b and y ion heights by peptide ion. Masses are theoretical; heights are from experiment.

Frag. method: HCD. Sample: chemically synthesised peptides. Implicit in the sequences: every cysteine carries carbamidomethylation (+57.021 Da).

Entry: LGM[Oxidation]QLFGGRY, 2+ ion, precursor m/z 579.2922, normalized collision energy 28
171.113;4 [b2] 182.081;1 [y1]
318.148;13 [b3] 338.182;2 [y2]
395.204;6 [y3] 420.722;2 [y7(2+)]
446.207;20 [b4] 452.225;52 [y4]
488.755;8 [b9(2+)] 494.239;24 [y8(2+)]
522.750;5 [y9(2+)] 559.291;15 [b5]
599.294;100 [y5] 706.359;6 [b6]
712.378;45 [y6] 763.381;1 [b7]
840.436;44 [y7] 976.503;1 [b9]
987.472;4 [y8] 1044.493;19 [y9]

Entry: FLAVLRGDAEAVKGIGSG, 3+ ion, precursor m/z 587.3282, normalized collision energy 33
163.071;5 [y2] 220.093;8 [y3]
261.160;37 [b2] 332.197;11 [b3]
333.177;2 [y4] 390.198;6 [y5]
518.293;25 [y6] 608.818;3 [y13(2+)]
617.362;7 [y7] 665.360;12 [y14(2+)]
688.399;7 [y8] 714.404;2 [b14(2+)]
714.894;22 [y15(2+)] 750.412;100 [y16(2+)]
806.954;17 [y17(2+)] 817.441;2 [y9]
872.499;3 [b8] 888.479;2 [y10]
943.536;2 [b9] 1060.527;2 [y12]
1072.579;2 [b10] 1216.628;1 [y13]
1242.684;2 [b12]

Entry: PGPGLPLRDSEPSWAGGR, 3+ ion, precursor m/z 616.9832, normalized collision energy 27
155.081;21 [b2] 175.119;1 [y1]
289.162;2 [y3] 309.156;4 [b4]
360.199;7 [y4] 365.685;23 [y7(2+)]
422.240;24 [b5] 546.278;8 [y5]
560.293;20 [b11(2+)] 608.820;5 [b12(2+)]
633.310;7 [y6] 652.336;2 [b13(2+)]
714.355;100 [y13(2+)] 730.363;26 [y7]
745.375;2 [b14(2+)] 770.897;10 [y14(2+)]
799.408;20 [y15(2+)] 847.934;64 [y16(2+)]
876.445;92 [y17(2+)] 946.438;2 [y9]
1119.579;8 [b11]

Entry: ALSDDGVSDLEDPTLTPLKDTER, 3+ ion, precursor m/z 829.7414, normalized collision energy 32
175.119;15 [y1] 185.128;56 [b2]
272.160;12 [b3] 304.162;4 [y2]
381.211;1 [y6(2+)] 405.209;33 [y3]
429.738;12 [y7(2+)] 480.261;7 [y8(2+)]
502.214;6 [b5] 520.236;18 [y4]
536.803;4 [y9(2+)] 559.236;4 [b6]
587.327;3 [y10(2+)] 635.854;96 [y11(2+)]
648.331;12 [y5] 658.304;4 [b7]
693.367;22 [y12(2+)] 757.888;11 [y13(2+)]
814.430;18 [y14(2+)] 858.468;100 [y7]
871.944;12 [y15(2+)] 915.460;59 [y16(2+)]
959.516;47 [y8] 964.994;4 [y17(2+)]
973.447;1 [b10] 984.494;2 [b19(2+)]
993.505;15 [y18(2+)] 1042.007;1 [b20(2+)]
1051.018;8 [y19(2+)] 1072.600;14 [y9]
1108.532;5 [y20(2+)] 1152.048;13 [y21(2+)]
1173.647;9 [y10] 1208.590;1 [y22(2+)]
1217.517;1 [b12] 1270.700;75 [y11]
1385.727;14 [y12] 1514.770;7 [y13]
1627.854;2 [y14] 1742.881;1 [y15]
1829.913;3 [y16]

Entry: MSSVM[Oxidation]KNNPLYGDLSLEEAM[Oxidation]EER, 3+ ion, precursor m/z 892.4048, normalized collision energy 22
175.119;14 [y1] 304.162;9 [y2]
433.204;18 [y3] 511.727;9 [y8(2+)]
559.770;33 [b10(2+)] 580.240;14 [y4]
611.785;14 [y10(2+)] 641.302;50 [b11(2+)]
651.277;32 [y5] 669.813;10 [b12(2+)]
727.326;71 [b13(2+)] 779.341;19 [y13(2+)]
780.319;52 [y6] 783.868;68 [b14(2+)]
827.384;49 [b15(2+)] 883.926;100 [b16(2+)]
884.409;85 [y15(2+)] 908.396;24 [b8]
909.362;91 [y7] 948.448;43 [b17(2+)]
1012.969;12 [b18(2+)] 1022.446;48 [y8]
1048.487;14 [b19(2+)] 1109.478;83 [y9]
1118.533;16 [b10] 1122.005;16 [b20(2+)]
1186.526;12 [b21(2+)] 1222.562;12 [y10]
1229.067;11 [y21(2+)] 1281.597;17 [b11]
1337.589;10 [y11] 1394.610;49 [y12]
1557.674;17 [y13]

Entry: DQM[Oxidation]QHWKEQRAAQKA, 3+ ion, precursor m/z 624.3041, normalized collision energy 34
218.150;71 [y2] 244.093;100 [b2]
346.208;5 [y3] 386.725;46 [y7(2+)]
391.128;30 [b3] 417.246;5 [y4]
451.246;14 [y8(2+)] 485.714;2 [b7(2+)]
515.294;32 [y9(2+)] 519.187;7 [b4]
608.333;64 [y10(2+)] 644.384;7 [y6]
656.246;22 [b5] 676.863;81 [y11(2+)]
692.315;11 [b10(2+)] 727.833;10 [b11(2+)]
740.892;28 [y12(2+)] 763.352;32 [b12(2+)]
772.442;11 [y7] 814.410;49 [y13(2+)]
827.381;97 [b13(2+)] 842.325;11 [b6]
891.429;5 [b14(2+)] 901.485;23 [y8]
1029.580;15 [y9] 1099.463;4 [b8]
1215.659;9 [y10]

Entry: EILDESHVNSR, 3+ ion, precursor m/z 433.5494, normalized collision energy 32
175.119;9 [y1] 238.135;1 [y4(2+)]
243.134;5 [b2] 262.151;6 [y2]
306.664;41 [y5(2+)] 350.180;44 [y6(2+)]
376.194;38 [y3] 414.702;22 [y7(2+)]
472.215;100 [y8(2+)] 475.262;54 [y4]
528.757;37 [y9(2+)] 612.321;21 [y5]
699.353;21 [y6] 828.396;8 [y7]
943.423;7 [y8] 1056.507;1 [y9]

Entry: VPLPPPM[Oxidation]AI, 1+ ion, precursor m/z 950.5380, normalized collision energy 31
197.128;4 [b2] 203.139;1 [y2]
310.213;2 [b3] 350.174;1 [y3]
407.265;9 [b4] 447.227;13 [y4]
504.318;3 [b5] 544.280;34 [y5]
601.371;1 [b6] 641.333;100 [y6]
748.406;1 [b7] 754.417;3 [y7]
819.443;1 [b8] 851.470;1 [y8]

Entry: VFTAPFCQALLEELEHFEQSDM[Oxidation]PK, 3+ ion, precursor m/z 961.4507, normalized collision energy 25
244.166;10 [y2] 247.144;56 [b2]
348.192;51 [b3] 419.229;21 [b4]
823.381;22 [b7] 874.396;9 [y14(2+)]
966.456;8 [y16(2+)] 997.430;7 [y8]
1110.501;8 [y18(2+)] 1184.035;10 [y19(2+)]
1232.562;100 [y20(2+)] 1268.080;7 [y21(2+)]
1318.604;11 [y22(2+)] 1320.093;50 [b22(2+)]

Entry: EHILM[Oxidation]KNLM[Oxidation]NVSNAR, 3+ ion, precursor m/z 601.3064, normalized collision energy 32
175.119;10 [y1] 246.156;7 [y2]
267.109;100 [b2] 360.199;9 [y3]
380.193;44 [b3] 404.193;2 [y7(2+)]
441.729;5 [b7(2+)] 447.231;68 [y4]
460.735;4 [y8(2+)] 493.277;9 [b4]
498.271;4 [b8(2+)] 546.299;27 [y5]
571.788;3 [b9(2+)] 581.803;29 [y10(2+)]
628.810;3 [b10(2+)] 640.312;6 [b5]
655.321;27 [y11(2+)] 660.342;52 [y6]
678.344;2 [b11(2+)] 711.863;45 [y12(2+)]
768.405;39 [y13(2+)] 768.407;39 [b6]
807.378;23 [y7] 920.462;12 [y8]
1034.505;19 [y9] 1162.600;4 [y10]

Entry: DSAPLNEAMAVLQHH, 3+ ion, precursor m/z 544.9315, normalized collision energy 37
156.077;100 [y1] 203.066;22 [b2]
293.136;26 [y2] 317.177;4 [y5(2+)]
421.194;8 [y3] 534.278;32 [y4]
633.347;19 [y5] 680.346;12 [y12(2+)]
704.384;23 [y6] 727.326;11 [b7]
835.424;15 [y7] 906.461;13 [y8]
1035.504;4 [y9]

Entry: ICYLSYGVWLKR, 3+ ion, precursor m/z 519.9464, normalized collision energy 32
175.119;25 [y1] 274.122;50 [b2]
301.692;12 [y4(2+)] 303.214;15 [y2]
351.227;4 [y5(2+)] 379.737;11 [y6(2+)]
416.298;26 [y3] 437.185;30 [b3]
461.269;22 [y7(2+)] 504.785;52 [y8(2+)]
550.269;2 [b4] 561.327;42 [y9(2+)]
602.377;66 [y4] 637.301;2 [b5]
642.859;59 [y10(2+)] 701.446;13 [y5]
722.874;53 [y11(2+)] 758.467;68 [y6]
857.386;2 [b7] 921.531;39 [y7]
956.455;1 [b8] 1008.562;100 [y8]
1121.647;31 [y9] 1284.710;2 [y10]

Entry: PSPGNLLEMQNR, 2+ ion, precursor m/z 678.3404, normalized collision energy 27
175.119;1 [y1] 185.092;7 [b2]
289.162;1 [y2] 339.166;1 [b4]
417.220;2 [y3] 453.209;1 [b5]
509.261;1 [y8(2+)] 548.261;6 [y4]
566.293;2 [b6] 586.298;100 [y10(2+)]
629.814;12 [y11(2+)] 677.304;12 [y5]
679.377;6 [b7] 790.388;14 [y6]
808.420;1 [b8] 903.472;4 [y7]
1017.515;3 [y8] 1067.519;1 [b10]
1074.536;4 [y9] 1171.589;12 [y10]
1258.621;2 [y11]

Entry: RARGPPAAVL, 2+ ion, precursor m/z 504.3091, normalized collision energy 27
132.102;21 [y1] 231.170;23 [y2]
353.709;14 [b7(2+)] 384.247;13 [b3]
389.228;40 [b8(2+)] 438.762;100 [b9(2+)]
441.268;16 [b4] 567.350;32 [y6]
777.448;11 [b8] 851.510;8 [y9]